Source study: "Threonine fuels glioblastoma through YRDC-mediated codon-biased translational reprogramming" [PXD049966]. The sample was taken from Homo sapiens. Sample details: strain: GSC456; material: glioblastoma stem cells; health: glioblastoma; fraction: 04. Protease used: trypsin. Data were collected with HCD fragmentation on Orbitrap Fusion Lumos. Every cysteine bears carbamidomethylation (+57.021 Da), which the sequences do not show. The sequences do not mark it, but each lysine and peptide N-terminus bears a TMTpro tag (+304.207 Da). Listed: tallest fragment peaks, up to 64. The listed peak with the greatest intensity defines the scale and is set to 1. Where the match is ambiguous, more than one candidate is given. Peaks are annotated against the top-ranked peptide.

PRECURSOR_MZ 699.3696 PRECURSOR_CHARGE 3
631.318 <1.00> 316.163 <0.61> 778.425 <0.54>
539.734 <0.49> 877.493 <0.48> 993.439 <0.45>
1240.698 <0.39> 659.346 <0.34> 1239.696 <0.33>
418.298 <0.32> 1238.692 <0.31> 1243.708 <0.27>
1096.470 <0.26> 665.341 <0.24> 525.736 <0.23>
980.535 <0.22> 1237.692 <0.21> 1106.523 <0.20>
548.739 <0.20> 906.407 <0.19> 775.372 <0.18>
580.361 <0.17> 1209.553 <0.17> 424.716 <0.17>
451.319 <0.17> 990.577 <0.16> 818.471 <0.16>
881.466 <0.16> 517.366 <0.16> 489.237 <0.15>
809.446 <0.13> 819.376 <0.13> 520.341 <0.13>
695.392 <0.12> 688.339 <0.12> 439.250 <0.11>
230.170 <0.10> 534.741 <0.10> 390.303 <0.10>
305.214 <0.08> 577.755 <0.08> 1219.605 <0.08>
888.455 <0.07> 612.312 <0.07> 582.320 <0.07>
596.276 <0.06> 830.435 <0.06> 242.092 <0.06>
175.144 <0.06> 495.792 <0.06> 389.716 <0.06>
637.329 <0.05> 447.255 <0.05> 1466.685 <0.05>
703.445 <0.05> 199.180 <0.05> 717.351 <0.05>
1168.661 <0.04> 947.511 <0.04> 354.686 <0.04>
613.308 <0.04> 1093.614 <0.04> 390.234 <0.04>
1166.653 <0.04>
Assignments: 316.163 = y3-NH3, 778.425 = b5, 877.493 = b6, 993.439 = y9, 659.346 = y6, 665.341 = b4, 1106.523 = y10, 906.407 = y8, 990.577 = b7, 819.376 = y7, 305.214 = cleaved tag, 1219.605 = y11
Proposed peptide: ESSGLVLLSSCPQTASR (99%)
Calculated monoisotopic mass: 2095.0904 Da
Bonds covered: 8 of 16
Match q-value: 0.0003
Source protein: Mitochondrial mRNA pseudouridine synthase RPUSD3 (RPUSD3, Q6P087)
Protein's organism: Homo sapiens